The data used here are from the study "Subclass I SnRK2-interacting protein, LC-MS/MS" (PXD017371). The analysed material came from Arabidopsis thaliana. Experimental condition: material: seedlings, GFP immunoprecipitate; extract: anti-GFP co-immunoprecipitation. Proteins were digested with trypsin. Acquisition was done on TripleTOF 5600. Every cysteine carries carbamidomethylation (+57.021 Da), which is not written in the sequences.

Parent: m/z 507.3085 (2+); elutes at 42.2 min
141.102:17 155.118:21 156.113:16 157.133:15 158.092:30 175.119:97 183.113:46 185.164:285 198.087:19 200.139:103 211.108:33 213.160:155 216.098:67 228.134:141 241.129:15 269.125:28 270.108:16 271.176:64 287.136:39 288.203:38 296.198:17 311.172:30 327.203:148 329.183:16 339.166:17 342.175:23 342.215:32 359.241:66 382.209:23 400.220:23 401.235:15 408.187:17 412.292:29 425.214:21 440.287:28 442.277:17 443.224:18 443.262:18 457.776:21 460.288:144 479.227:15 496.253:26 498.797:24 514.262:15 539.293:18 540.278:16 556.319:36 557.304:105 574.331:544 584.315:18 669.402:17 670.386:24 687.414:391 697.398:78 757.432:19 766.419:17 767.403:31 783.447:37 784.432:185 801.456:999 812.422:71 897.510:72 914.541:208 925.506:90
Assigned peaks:
175.119  y1 +R
288.203  y2 +L
359.241  y3 +A
460.288  y4 +T
574.331  y5 +N
687.414  y6 +I
801.456  y7 +N
401.235  y7^2+
914.541  y8 +L
457.776  y8^2+
213.160  b2 +VL
327.203  b3 +N
440.287  b4 +I
158.092  y1-NH3
271.176  y2-NH3
342.215  y3-NH3
442.277  y4-H2O
443.262  y4-NH3
556.319  y5-H2O
557.304  y5-NH3
669.402  y6-H2O
670.386  y6-NH3
783.447  y7-H2O
784.432  y7-NH3
897.510  y8-NH3
185.164  a2
412.292  a4
498.797  parent-NH3^2+
198.087  int(NT-H2O)
200.139  int(LN-CO)
216.098  int(NT)
228.134  int(LN)
269.125  int(NTA-H2O)
287.136  int(NTA)
311.172  int(INT-H2O)
329.183  int(INT)
342.175  int(NIN)
400.220  int(INTA)
443.224  int(NINT)
Putative IDs:
1) VLNINTALR	99%
Molecular formula: C44H80N14O13
Cleavages seen: 8 of 8
Observed mass: 1012.602 Da
Residues whose order the peaks leave open: none